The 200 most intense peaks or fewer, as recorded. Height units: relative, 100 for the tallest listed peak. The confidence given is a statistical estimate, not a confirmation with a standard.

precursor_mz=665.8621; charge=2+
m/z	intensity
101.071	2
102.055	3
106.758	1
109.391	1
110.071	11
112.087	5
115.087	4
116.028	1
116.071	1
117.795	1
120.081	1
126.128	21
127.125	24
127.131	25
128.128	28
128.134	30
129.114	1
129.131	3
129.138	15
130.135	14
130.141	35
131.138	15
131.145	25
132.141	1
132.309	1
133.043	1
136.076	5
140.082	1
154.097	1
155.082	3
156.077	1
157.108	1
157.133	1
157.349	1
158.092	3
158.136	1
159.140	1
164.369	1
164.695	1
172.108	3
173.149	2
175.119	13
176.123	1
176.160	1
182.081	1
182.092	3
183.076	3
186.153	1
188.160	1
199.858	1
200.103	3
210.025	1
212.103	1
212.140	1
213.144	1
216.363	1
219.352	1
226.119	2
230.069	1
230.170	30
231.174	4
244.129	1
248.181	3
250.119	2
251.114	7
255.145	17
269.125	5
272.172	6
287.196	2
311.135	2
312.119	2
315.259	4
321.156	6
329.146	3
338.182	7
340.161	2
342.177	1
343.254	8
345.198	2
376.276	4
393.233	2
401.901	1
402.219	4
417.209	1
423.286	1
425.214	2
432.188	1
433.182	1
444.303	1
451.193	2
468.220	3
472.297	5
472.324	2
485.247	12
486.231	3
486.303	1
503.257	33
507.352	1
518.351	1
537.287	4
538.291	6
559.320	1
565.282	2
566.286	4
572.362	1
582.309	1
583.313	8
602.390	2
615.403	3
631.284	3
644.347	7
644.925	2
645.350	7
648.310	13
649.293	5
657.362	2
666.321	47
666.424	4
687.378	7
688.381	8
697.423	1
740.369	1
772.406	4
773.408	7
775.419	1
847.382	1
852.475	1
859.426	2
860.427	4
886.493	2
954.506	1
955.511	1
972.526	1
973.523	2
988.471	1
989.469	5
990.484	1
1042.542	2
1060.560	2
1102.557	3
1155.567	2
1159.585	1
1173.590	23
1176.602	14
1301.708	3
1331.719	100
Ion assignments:
- 175.119: y1
- 272.172: y2
- 559.320: y5
- 687.378: y6
- 859.426: y8
- 988.471: y9
- 343.254: b1
- 472.297: b2
- 644.347: b4
- 772.406: b5
- 972.526: b7
- 157.108: y1-H2O
- 158.092: y1-NH3
- 255.145: y2-NH3
- 342.177: y3-NH3
- 954.506: b7-H2O
- 315.259: a1
- 444.303: a2
- 101.071: imm Q
- 102.055: imm E
- 112.087: imm R-NH3
- 129.114: imm R
- 230.170: cleaved tag
- 126.128: reporter ion
- 127.125: reporter ion
- 127.131: reporter ion
- 128.128: reporter ion
- 128.134: reporter ion
- 129.131: reporter ion
- 129.138: reporter ion
- 130.135: reporter ion
- 130.141: reporter ion
- 131.138: reporter ion
- 131.145: reporter ion
- 132.141: reporter ion M+1
- 176.123: y1 M+1
- 231.174: cleaved tag M+1
Interpretation: [TMT6plex]-LEGDQISSPR [99%]
Mods: a TMT 6/10/11-plex tag on the N-terminus | Elemental formula: C53[13C]4H96N15[15N]O20 | Theoretical neutral mass: 1329.7091 Da | Intensity explained: 44%

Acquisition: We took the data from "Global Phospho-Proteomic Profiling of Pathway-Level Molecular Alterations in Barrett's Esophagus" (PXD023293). Organism: Homo sapiens. Conditions of this sample: material: esophageal biopsy; multiplexed: Barrett's esophagus, paired adjacent normal and non-Barrett's control biopsies. Proteolysis: trypsin. Measurements were performed with Q Exactive HF-X as the instrument. Charge deconvolution was applied to those fragments whose charge was readable.